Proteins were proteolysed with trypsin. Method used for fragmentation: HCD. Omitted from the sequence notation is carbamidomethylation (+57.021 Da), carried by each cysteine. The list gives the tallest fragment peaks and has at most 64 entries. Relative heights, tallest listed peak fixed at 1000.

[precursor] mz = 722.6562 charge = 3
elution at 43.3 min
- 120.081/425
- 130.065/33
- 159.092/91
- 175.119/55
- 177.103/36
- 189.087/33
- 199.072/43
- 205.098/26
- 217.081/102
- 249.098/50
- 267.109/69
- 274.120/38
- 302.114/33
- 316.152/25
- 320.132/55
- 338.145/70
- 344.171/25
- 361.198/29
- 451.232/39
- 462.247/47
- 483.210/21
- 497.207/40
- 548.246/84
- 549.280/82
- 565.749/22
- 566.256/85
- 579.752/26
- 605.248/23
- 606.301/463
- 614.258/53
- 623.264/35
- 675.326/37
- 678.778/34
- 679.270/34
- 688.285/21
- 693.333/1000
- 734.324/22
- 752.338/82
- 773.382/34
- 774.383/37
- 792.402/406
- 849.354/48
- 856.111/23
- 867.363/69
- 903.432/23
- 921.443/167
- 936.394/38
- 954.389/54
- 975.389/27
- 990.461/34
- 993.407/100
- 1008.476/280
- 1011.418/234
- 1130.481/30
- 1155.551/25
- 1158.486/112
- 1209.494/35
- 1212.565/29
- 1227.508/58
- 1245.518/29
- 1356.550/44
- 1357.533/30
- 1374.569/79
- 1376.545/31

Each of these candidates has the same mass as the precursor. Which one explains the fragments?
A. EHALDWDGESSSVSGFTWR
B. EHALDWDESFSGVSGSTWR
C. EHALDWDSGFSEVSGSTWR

C, peptide EHALDWDSGFSEVSGSTWR. The b and y ions that match come to 11 for A, 14 for B and 24 for C.

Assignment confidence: secure, 99%
Annotation:
175.119 → y1+
361.198 → y2+
462.247 → y3+
549.280 → y4+
606.301 → y5+
693.333 → y6+
792.402 → y7+
921.443 → y8+
1008.476 → y9+
1155.551 → y10+
1212.565 → y11+
267.109 → b2+
338.145 → b3+
451.232 → b4+
566.256 → b5+
752.338 → b6+
867.363 → b7+
954.389 → b8+
1011.418 → b9+
1158.486 → b10+
579.752 → b10++
1245.518 → b11+
623.264 → b11++
1374.569 → b12+
344.171 → y2-NH3+
675.326 → y6-H2O+
774.383 → y7-H2O+
903.432 → y8-H2O+
990.461 → y9-H2O+
249.098 → b2-H2O+
320.132 → b3-H2O+
548.246 → b5-H2O+
734.324 → b6-H2O+
849.354 → b7-H2O+
936.394 → b8-H2O+
993.407 → b9-H2O+
497.207 → b9-H2O++
1227.508 → b11-H2O+
614.258 → b11-H2O++
1356.550 → b12-H2O+
678.778 → b12-H2O++
177.103 → GF-CO internal
189.087 → ST internal
199.072 → SE-H2O internal
205.098 → GF internal
217.081 → SE internal
274.120 → DW-CO internal
302.114 → DW internal
316.152 → SEV internal
120.081 → immonium F
159.092 → immonium W